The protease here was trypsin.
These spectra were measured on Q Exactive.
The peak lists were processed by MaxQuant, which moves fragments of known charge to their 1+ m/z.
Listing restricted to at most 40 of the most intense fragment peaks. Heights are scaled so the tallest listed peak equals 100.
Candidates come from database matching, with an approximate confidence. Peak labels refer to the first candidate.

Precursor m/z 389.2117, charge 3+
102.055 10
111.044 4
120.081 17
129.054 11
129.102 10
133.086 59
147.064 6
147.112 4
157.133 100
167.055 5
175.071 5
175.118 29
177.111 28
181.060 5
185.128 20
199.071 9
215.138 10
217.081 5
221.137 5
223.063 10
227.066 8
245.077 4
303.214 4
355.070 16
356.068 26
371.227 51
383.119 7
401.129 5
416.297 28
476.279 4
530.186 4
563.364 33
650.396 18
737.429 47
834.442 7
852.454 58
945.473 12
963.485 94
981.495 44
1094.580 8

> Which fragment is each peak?
| m/z | ion |
|---|---|
| 175.12 | y1+ +R |
| 303.21 | y2+ +K |
| 416.30 | y3+ +L |
| 563.36 | y4+ +F |
| 650.40 | y5+ +S |
| 737.43 | y6+ +S |
| 852.45 | y7+ +D |
| 981.50 | y8+ +E |
| 1094.58 | y9+ +L |
| 185.13 | b2+ +AL |
| 834.44 | y7-H2O+ |
| 963.49 | y8-H2O+ |
| 157.13 | a2+ |
| 175.07 | internal SS |
| 217.08 | internal ED-CO |
| 227.07 | internal ED-H2O |
| 245.08 | internal ED |
| 102.06 | Imm-E |
| 120.08 | Imm-F |

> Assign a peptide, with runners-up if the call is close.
{"ALEDSSFLKR": "99%"}

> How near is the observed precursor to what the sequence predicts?
Taking 389.2119 as the calculated m/z, the error equals -0.5 ppm.

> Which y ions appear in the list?
y1, y2, y3, y4, y5, y6, y7, y8 and y9.

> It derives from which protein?
LIM domain only protein 7 (LMO7, Q8WWI1), residues 207 to 216.

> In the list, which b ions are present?
b2.